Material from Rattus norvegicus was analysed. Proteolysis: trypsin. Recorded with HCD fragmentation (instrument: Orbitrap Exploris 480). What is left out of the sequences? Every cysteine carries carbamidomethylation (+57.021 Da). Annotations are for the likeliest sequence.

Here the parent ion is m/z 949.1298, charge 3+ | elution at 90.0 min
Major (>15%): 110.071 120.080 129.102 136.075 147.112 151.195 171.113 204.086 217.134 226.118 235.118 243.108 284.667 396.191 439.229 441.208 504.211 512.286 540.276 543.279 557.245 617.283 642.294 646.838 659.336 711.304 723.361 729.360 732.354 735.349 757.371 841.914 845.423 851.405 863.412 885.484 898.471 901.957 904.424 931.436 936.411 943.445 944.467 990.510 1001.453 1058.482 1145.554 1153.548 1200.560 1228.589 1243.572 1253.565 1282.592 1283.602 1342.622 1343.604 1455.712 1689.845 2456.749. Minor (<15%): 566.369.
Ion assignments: 110.071 imm H, 120.080 imm F, 136.075 imm Y, 171.113 a2, 439.229 int PQNV, 441.208 b4, 504.211 int PYQD, 512.286 a5, 540.276 b5, 845.423 y14++, 901.957 y15++, 943.445 y7, 1058.482 y8, 1153.548 y19++, 1243.572 y10, 1342.622 y11, 1455.712 y12, 1689.845 y14
First choice: TPQNVPYQDLPHLVNADGQYLFCR (prob. 90%)
PTMs: only the fixed ones
Precursor neutral mass: 2844.368 Da